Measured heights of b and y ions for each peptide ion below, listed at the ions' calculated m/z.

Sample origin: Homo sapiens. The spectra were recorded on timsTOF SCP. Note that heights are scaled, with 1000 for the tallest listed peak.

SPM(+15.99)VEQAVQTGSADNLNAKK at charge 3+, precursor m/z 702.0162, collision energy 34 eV
1246.639=538 "y12"
1118.580=402 "y11"
1017.532=500 "y10"
986.461=151 "b9"
886.961=682 "y17++"
873.479=371 "y8"
858.403=477 "b8"
837.426=909 "y16++"
802.442=629 "y7"
772.905=970 "y15++"
759.334=689 "b7"
688.297=795 "b6"
623.823=1000 "y12++"
560.238=348 "b5"
437.243=758 "y8++"
431.196=386 "b4"
332.127=886 "b3"

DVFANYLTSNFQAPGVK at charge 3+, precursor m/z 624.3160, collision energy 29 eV
1048.542=804 "y10"
947.495=393 "y9"
924.446=888 "b8"
860.462=897 "y8"
746.420=738 "y7"
710.314=570 "b6"
599.351=551 "y6"
547.251=701 "b5"
471.293=1000 "y5"
433.208=411 "b4"
400.255=495 "y4"

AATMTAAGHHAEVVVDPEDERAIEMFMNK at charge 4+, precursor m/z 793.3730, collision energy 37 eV
1248.586=351 "y21++"
1186.569=64 "b23++"
1111.527=521 "y19++"
1076.008=503 "y18++"
1011.487=515 "y17++"
961.953=573 "y16++"
951.936=743 "b19++"
912.432=603 "y7"
912.419=1000 "y15++"
862.885=433 "y14++"
805.371=977 "y13++"
781.375=713 "b16++"
723.862=521 "b15++"
674.327=146 "b14++"
634.810=719 "y10++"
624.793=690 "b13++"
618.292=345 "b7"
575.259=462 "b12++"
547.254=597 "b6"
539.265=515 "y4"
476.217=497 "b5"
392.196=597 "y3"
375.170=193 "b4"
261.156=725 "y2"
244.129=386 "b3"

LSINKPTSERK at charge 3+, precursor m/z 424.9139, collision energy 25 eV
959.527=310 "y8"
845.484=400 "y7"
717.389=890 "y6"
620.336=497 "y5"
580.325=1000 "y10++"
536.809=1000 "y9++"
519.289=973 "y4"

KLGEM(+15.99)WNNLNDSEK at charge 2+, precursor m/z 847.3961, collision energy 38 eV
1119.506=567 "y9"
989.451=221 "b8"
933.427=356 "y8"
819.384=586 "y7"
705.341=683 "y6"
592.257=1000 "y5"
363.187=875 "y3"

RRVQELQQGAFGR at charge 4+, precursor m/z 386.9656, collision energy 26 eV
782.463=573 "b6"
669.379=335 "b5"
635.326=384 "y6"
519.794=878 "b8++"
507.267=415 "y5"
455.764=872 "b7++"
450.246=524 "y4"
391.735=902 "b6++"
379.209=390 "y3"
335.193=1000 "b5++"
232.140=342 "y2"